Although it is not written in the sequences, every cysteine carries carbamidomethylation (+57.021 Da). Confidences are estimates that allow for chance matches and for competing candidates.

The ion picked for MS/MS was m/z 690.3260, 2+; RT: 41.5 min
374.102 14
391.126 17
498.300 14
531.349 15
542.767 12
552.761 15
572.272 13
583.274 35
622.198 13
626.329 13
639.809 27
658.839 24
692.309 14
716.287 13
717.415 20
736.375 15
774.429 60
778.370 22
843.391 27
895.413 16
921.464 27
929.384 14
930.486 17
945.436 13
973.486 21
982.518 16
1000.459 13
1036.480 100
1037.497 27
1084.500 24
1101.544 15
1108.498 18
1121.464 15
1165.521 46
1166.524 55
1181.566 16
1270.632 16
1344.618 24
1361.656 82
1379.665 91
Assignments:
531.349 → y5
717.415 → y7 +AD
774.429 → y8 +G
921.464 → y9 +M[Oxidation]
1036.480 → y10 +D
1165.521 → y11 +E
583.274 → y11^2
639.809 → y12^2 +L
716.287 → b7-H2O
1379.665 → p
391.126 → internal-DM[Oxidation]GA
1166.524 → y11 13C
Likeliest peptide: TLEDM[Oxidation]GADSIAIK (confidence 0.90)
Theoretical neutral mass: 1378.6650 Da; Intensity explained: 48%; Backbone bonds with an ion: 7 of 12; Precursor neutral mass: 1378.637 Da

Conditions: The proteins were cleaved with trypsin. Data acquired on timsTOF Pro.